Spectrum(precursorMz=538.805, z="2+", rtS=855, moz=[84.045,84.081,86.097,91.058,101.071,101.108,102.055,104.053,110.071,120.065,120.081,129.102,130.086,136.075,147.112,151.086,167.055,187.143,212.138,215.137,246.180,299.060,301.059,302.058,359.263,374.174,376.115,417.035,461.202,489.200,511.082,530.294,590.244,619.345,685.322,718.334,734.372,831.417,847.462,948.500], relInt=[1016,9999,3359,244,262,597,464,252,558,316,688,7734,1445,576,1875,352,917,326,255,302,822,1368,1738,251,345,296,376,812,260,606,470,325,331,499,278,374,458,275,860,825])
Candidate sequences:
* KTIDMELVK [0.99]
Chemical formula: C47H85N11O15S | Share of listed intensity explained: 77% | From protein: Transforming growth factor beta-1 proprotein (TGFB1, P01137) | Order taken from the database: M5-E6
Fragment annotation:
147.11  y1
246.18  y2
359.26  y3
619.35  y5
734.37  y6
847.46  y7
948.50  y8
718.33  b6
831.42  b7
129.10  y1-H2O
130.09  y1-NH3
212.14  b2-H2O
101.11  a1
530.29  parent-NH3^2+
374.17  MEL internal
376.12  DME internal
461.20  TIDM internal
489.20  IDME internal
84.05  imm. E-H2O
84.08  imm. K-NH3
86.10  imm. L/I
102.06  imm. E
104.05  imm. M

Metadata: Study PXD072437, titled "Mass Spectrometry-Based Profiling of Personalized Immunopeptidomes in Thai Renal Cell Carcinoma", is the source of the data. Derived from Homo sapiens. Tissue pulverised and lysed; HLA class I complexes immunopurified with W6/32 antibody on Protein G; peptides eluted in 10% acetic acid; offline RP-HPLC into 11 pooled fractions; nano LC-MS/MS on Q Exactive, label-free. The sample: material: kidney tumour tissue; clinical group: renal cell carcinoma; extract: HLA class I immunopeptides (W6/32 immunoprecipitation); fraction: 2. Which protease was used? None; the peptides were measured undigested. MS instrument: Q Exactive HF.